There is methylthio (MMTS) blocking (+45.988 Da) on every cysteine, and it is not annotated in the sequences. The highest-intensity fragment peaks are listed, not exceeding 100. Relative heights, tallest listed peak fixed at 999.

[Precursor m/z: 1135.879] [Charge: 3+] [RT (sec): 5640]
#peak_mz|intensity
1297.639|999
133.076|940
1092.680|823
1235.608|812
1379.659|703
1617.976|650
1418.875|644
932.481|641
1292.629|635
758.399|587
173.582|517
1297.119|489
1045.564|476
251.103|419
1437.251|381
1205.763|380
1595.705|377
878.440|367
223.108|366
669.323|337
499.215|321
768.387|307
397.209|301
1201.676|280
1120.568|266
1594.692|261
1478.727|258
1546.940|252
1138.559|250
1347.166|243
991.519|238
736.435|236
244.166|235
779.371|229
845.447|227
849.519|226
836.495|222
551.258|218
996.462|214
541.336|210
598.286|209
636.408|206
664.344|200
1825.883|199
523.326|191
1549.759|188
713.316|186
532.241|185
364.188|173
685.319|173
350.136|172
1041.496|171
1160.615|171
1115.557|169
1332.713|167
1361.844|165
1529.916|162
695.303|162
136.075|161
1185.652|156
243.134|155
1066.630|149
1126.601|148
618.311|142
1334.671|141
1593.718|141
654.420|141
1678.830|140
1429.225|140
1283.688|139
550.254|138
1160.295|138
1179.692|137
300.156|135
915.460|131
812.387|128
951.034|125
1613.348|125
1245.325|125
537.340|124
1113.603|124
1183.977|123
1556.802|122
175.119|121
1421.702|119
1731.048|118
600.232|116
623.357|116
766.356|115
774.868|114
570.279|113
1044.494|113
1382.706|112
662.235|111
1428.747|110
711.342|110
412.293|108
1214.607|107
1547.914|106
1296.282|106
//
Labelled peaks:
  1235.608 y11
  1379.659 y13
  1292.629 y12
  1297.119 y25^2
  251.103 b2
  223.108 a2
  499.215 internal PSQAD
  397.209 internal PADL
  1478.727 y14
  1138.559 y10
  551.258 b5 isotope
  996.462 b9
  598.286 internal PSQADV
  1825.883 y17
  1549.759 y15
  713.316 b6
  532.241 b5-H2O
  364.188 b3
  685.319 a6
  350.136 internal EGY
  1041.496 y9
  695.303 b6-H2O
  136.075 immonium Y
  618.311 y11^2
  1678.830 y16
  550.254 b5
  300.156 internal IEG
  812.387 b7
  175.119 y1
Likeliest peptide: SYIEGYVPSQADVAVFEAVSGPPPADLCHALR selected as M+1
Reliability: 85%
Runners-up: SYIEGYVPSQ(deam)ADVAVFEAVSGPPPADLCHALR (5%)
The extra dalton could be deamidation or an isotope peak.
Calculated monoisotopic mass: 3403.6217 Da
Intensity explained: 31%
Organism: Mus musculus
Measured neutral mass: 3404.615 Da (M+1 peak)

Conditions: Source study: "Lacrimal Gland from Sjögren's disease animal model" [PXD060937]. Source species: Mus musculus. Recorded for this sample: material: lacrimal gland; strain: NOR/LtJ (NOD-derived); health: Sjögren's disease model (dry eye); time: 38 weeks of age; extract: urea lysate, S-Trap tryptic digest. Proteolysis: trypsin. The instrument in this experiment was Orbitrap Fusion ETD; ions were fragmented by HCD.